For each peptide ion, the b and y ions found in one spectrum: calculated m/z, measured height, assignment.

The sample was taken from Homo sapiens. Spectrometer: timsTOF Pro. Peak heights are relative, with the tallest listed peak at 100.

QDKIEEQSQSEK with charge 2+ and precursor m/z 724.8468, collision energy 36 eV
-----
mz 485.272; intensity 100; assignment b4
mz 244.093; intensity 92; assignment b2
mz 871.416; intensity 45; assignment b7
mz 835.379; intensity 40; assignment y7
mz 578.278; intensity 36; assignment y5
mz 706.337; intensity 34; assignment y6
mz 1077.506; intensity 31; assignment y9
mz 964.422; intensity 24; assignment y8
mz 363.187; intensity 22; assignment y3
mz 614.314; intensity 22; assignment b5
mz 743.357; intensity 19; assignment b6
mz 491.246; intensity 8; assignment y4
-----

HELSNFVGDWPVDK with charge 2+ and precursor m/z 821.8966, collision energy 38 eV
-----
mz 267.109; intensity 100; assignment b2
mz 458.261; intensity 79; assignment y4
mz 262.140; intensity 72; assignment y2
mz 728.336; intensity 67; assignment b6
mz 644.340; intensity 58; assignment y5
mz 1062.526; intensity 50; assignment y9
mz 581.268; intensity 46; assignment b5
mz 827.405; intensity 45; assignment b7
mz 1185.532; intensity 45; assignment b10
mz 380.193; intensity 43; assignment b3
mz 816.389; intensity 41; assignment y7
mz 467.225; intensity 35; assignment b4
mz 1263.600; intensity 35; assignment y11
mz 999.453; intensity 24; assignment b9
mz 1505.727; intensity 22; assignment y13
mz 915.457; intensity 20; assignment y8
mz 759.367; intensity 12; assignment y6
mz 1381.654; intensity 12; assignment b12
-----

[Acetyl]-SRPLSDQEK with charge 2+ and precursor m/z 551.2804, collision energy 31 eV
-----
mz 955.448; intensity 100; assignment b8
mz 519.241; intensity 92; assignment y4
mz 698.347; intensity 92; assignment b6
mz 286.151; intensity 90; assignment b2
mz 404.214; intensity 69; assignment y3
mz 383.204; intensity 67; assignment b3
mz 583.320; intensity 51; assignment b5
mz 496.288; intensity 50; assignment b4
mz 816.410; intensity 50; assignment y7
mz 826.405; intensity 50; assignment b7
mz 606.273; intensity 30; assignment y5
mz 719.357; intensity 28; assignment y6
mz 276.155; intensity 14; assignment y2
-----

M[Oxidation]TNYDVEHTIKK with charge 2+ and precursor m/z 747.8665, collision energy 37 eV
-----
mz 489.340; intensity 100; assignment y4
mz 641.224; intensity 100; assignment b5
mz 755.441; intensity 89; assignment y6
mz 969.536; intensity 80; assignment y8
mz 626.398; intensity 75; assignment y5
mz 388.292; intensity 73; assignment y3
mz 249.090; intensity 71; assignment b2
mz 1246.643; intensity 69; assignment y10
mz 854.509; intensity 65; assignment y7
mz 275.208; intensity 55; assignment y2
mz 740.292; intensity 54; assignment b6
mz 1006.393; intensity 52; assignment b8
mz 363.133; intensity 36; assignment b3
mz 526.197; intensity 33; assignment b4
mz 869.335; intensity 29; assignment b7
mz 1132.600; intensity 28; assignment y9
mz 1107.441; intensity 24; assignment b9
-----

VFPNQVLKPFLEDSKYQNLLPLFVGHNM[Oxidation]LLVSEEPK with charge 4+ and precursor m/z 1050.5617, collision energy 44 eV
-----
mz 685.367; intensity 100; assignment b6
mz 1187.644; intensity 55; assignment b20(2+)
mz 913.479; intensity 51; assignment y16(2+)
mz 1170.667; intensity 48; assignment b10
mz 801.435; intensity 41; assignment y7
mz 1175.598; intensity 40; assignment y10
mz 373.208; intensity 38; assignment y3
mz 953.509; intensity 35; assignment b16(2+)
mz 1366.247; intensity 34; assignment b23(2+)
mz 458.240; intensity 33; assignment b4
mz 1147.614; intensity 28; assignment y20(2+)
mz 589.283; intensity 27; assignment y5
mz 1083.585; intensity 27; assignment y19(2+)
mz 688.351; intensity 26; assignment y6
mz 586.298; intensity 23; assignment b5
mz 871.977; intensity 22; assignment b15(2+)
mz 1369.678; intensity 20; assignment y12
mz 798.451; intensity 18; assignment b7
mz 656.832; intensity 17; assignment y11(2+)
mz 926.546; intensity 12; assignment b8
mz 1637.347; intensity 8; assignment y28(2+)
-----

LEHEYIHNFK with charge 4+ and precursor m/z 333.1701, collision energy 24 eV
-----
mz 475.740; intensity 100; assignment y7(2+)
mz 294.181; intensity 96; assignment y2
mz 950.473; intensity 93; assignment y7
mz 545.283; intensity 89; assignment y4
mz 408.224; intensity 87; assignment y3
mz 821.430; intensity 63; assignment y6
mz 544.270; intensity 61; assignment y8(2+)
mz 672.299; intensity 55; assignment b5
mz 509.235; intensity 41; assignment b4
mz 380.193; intensity 38; assignment b3
mz 658.367; intensity 14; assignment y5
-----

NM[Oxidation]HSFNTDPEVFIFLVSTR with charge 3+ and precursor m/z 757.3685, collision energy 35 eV
-----
mz 722.420; intensity 100; assignment y6
mz 982.572; intensity 35; assignment y8
mz 399.145; intensity 33; assignment b3
mz 575.351; intensity 30; assignment y5
mz 654.372; intensity 29; assignment y11(2+)
mz 462.267; intensity 28; assignment y4
mz 530.711; intensity 26; assignment b9(2+)
mz 835.504; intensity 24; assignment y7
mz 363.199; intensity 24; assignment y3
mz 482.185; intensity 23; assignment b8(2+)
mz 276.167; intensity 22; assignment y2
mz 424.671; intensity 22; assignment b7(2+)
mz 1189.458; intensity 21; assignment b10
mz 644.767; intensity 19; assignment b11(2+)
mz 486.177; intensity 18; assignment b4
mz 595.233; intensity 18; assignment b10(2+)
mz 963.362; intensity 16; assignment b8
mz 1005.010; intensity 14; assignment y17(2+)
mz 718.301; intensity 13; assignment b12(2+)
mz 1210.683; intensity 12; assignment y10
mz 848.336; intensity 11; assignment b7
mz 904.919; intensity 11; assignment b15(2+)
mz 747.288; intensity 10; assignment b6
mz 491.790; intensity 10; assignment y8(2+)
mz 1288.526; intensity 7; assignment b11
mz 1081.641; intensity 7; assignment y9
mz 1435.595; intensity 7; assignment b12
mz 1548.679; intensity 6; assignment b13
mz 1060.415; intensity 3; assignment b9
mz 848.377; intensity 3; assignment b14(2+)
mz 633.245; intensity 3; assignment b5
mz 1307.736; intensity 3; assignment y11
-----

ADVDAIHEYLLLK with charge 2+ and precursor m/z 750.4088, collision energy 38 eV
-----
mz 260.197; intensity 100; assignment y2
mz 778.471; intensity 95; assignment y6
mz 1313.746; intensity 89; assignment y11
mz 286.140; intensity 83; assignment b3
mz 401.167; intensity 81; assignment b4
mz 649.428; intensity 62; assignment y5
mz 851.389; intensity 60; assignment b8
mz 1428.773; intensity 57; assignment y12
mz 373.281; intensity 52; assignment y3
mz 472.204; intensity 43; assignment b5
mz 1014.453; intensity 42; assignment b9
mz 915.530; intensity 40; assignment y7
mz 1028.614; intensity 39; assignment y8
mz 1127.537; intensity 32; assignment b10
mz 1240.621; intensity 31; assignment b11
mz 722.347; intensity 29; assignment b7
mz 585.288; intensity 27; assignment b6
mz 486.365; intensity 26; assignment y4
mz 1099.651; intensity 13; assignment y9
mz 1214.678; intensity 13; assignment y10
-----

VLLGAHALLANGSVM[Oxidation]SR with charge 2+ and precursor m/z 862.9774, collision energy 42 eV
-----
mz 213.160; intensity 100; assignment b2
mz 262.151; intensity 91; assignment y2
mz 766.351; intensity 84; assignment y7
mz 591.361; intensity 69; assignment b6
mz 1399.711; intensity 66; assignment y14
mz 775.482; intensity 62; assignment b8
mz 1134.594; intensity 52; assignment y11
mz 454.302; intensity 50; assignment b5
mz 888.567; intensity 48; assignment b9
mz 1271.652; intensity 45; assignment y12
mz 508.255; intensity 44; assignment y4
mz 1063.556; intensity 44; assignment y10
mz 837.388; intensity 42; assignment y8
mz 662.398; intensity 33; assignment b7
mz 950.472; intensity 26; assignment y9
mz 409.186; intensity 23; assignment y3
mz 652.308; intensity 10; assignment y6
mz 326.244; intensity 9; assignment b3
mz 959.604; intensity 9; assignment b10
-----

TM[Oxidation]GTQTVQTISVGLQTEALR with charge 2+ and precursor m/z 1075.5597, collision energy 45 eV
-----
mz 359.240; intensity 100; assignment y3
mz 1077.525; intensity 99; assignment b10
mz 407.159; intensity 73; assignment b4
mz 535.218; intensity 61; assignment b5
mz 1073.595; intensity 54; assignment y10
mz 1164.557; intensity 54; assignment b11
mz 589.330; intensity 53; assignment y5
mz 636.266; intensity 50; assignment b6
mz 1263.625; intensity 44; assignment b12
mz 735.334; intensity 39; assignment b7
mz 717.389; intensity 36; assignment y6
mz 863.393; intensity 33; assignment b8
mz 488.283; intensity 32; assignment y4
mz 986.563; intensity 27; assignment y9
mz 1415.785; intensity 23; assignment y13
mz 887.495; intensity 22; assignment y8
mz 830.473; intensity 21; assignment y7
mz 1186.679; intensity 20; assignment y11
-----

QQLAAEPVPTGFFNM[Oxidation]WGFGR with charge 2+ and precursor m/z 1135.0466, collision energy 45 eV
-----
mz 883.388; intensity 100; assignment y7
mz 1035.547; intensity 55; assignment b10
mz 641.325; intensity 54; assignment b6
mz 512.283; intensity 46; assignment b5
mz 370.208; intensity 43; assignment b3
mz 837.446; intensity 34; assignment b8
mz 441.246; intensity 28; assignment b4
mz 1030.456; intensity 18; assignment y8
mz 1432.647; intensity 14; assignment y12
-----

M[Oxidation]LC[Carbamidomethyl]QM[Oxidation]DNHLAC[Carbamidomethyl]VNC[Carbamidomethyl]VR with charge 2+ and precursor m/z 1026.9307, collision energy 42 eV
-----
mz 434.218; intensity 100; assignment y3
mz 878.397; intensity 62; assignment y7
mz 548.261; intensity 57; assignment y4
mz 991.481; intensity 54; assignment y8
mz 807.360; intensity 25; assignment y6
mz 1504.645; intensity 10; assignment y12
-----